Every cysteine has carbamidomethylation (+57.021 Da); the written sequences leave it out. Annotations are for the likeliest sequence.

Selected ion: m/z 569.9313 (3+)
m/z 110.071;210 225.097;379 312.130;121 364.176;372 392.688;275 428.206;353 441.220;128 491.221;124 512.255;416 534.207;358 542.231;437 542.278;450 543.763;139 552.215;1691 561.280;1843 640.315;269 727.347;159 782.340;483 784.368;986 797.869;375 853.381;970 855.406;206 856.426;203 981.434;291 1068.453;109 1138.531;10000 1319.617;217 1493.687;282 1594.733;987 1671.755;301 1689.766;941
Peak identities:
imm H	110.071
internal-SSH	312.130
y6++	364.176
y7++	392.688
y8++	428.206
y3	441.220
b11++	491.221
y4	512.255
y5	640.315
y6	727.347
b8	782.340
y7	784.368
y16++	797.869
b9	853.381
y8	855.406
b11	981.434
y13	1319.617
y15	1493.687
y16	1594.733
Rank 1: [Acetyl]-ATSSHQGAAAGSQAEHR
Certainty: 0.99
Modifications: acetylation on the N-terminus; Formula: C67H106N26O27; Calculated mass: 1706.7721 Da; Mass error: -0.0 ppm; Intensity explained: 30%; Bonds covered: 10 of 16; Measured neutral mass: 1706.772 Da; Order not fixed by the main ion series: H5-A8, E15-R17

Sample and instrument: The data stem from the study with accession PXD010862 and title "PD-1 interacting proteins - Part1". Taxon: Mus musculus. Conditions of this sample: material: CD4+ effector T cells; extract: Strep-Tactin affinity purification of PD-1 complexes. Digest: trypsin. Acquisition was done on Orbitrap Fusion Lumos. Processing: isotope clusters collapsed and converted to charge 1; other peaks left as measured.